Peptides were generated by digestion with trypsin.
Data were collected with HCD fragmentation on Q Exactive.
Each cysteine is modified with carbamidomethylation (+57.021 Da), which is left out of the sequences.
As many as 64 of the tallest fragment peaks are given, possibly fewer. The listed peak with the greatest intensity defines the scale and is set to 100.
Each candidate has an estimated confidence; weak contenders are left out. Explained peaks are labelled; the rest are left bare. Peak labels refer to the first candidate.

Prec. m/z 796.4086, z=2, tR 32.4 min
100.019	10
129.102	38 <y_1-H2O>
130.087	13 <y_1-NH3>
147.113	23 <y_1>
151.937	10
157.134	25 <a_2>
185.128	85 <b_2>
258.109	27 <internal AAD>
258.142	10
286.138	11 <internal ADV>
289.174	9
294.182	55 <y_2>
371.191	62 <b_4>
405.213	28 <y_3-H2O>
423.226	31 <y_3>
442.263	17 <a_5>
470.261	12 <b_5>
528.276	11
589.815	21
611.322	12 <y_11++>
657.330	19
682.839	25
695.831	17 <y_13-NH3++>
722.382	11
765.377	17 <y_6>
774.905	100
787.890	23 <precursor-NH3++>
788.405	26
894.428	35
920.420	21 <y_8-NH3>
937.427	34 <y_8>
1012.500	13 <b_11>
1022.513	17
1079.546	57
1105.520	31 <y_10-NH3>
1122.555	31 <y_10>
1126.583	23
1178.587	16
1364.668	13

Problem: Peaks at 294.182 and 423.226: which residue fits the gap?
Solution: The match is glutamate (E): gap 129.044, residue mass 129.043.

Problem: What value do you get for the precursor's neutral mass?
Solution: 1590.803 Da, calculated as (m/z − 1.00728) × 2.

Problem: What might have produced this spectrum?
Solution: LAADVGKGDGQR(+0.98)EFK, high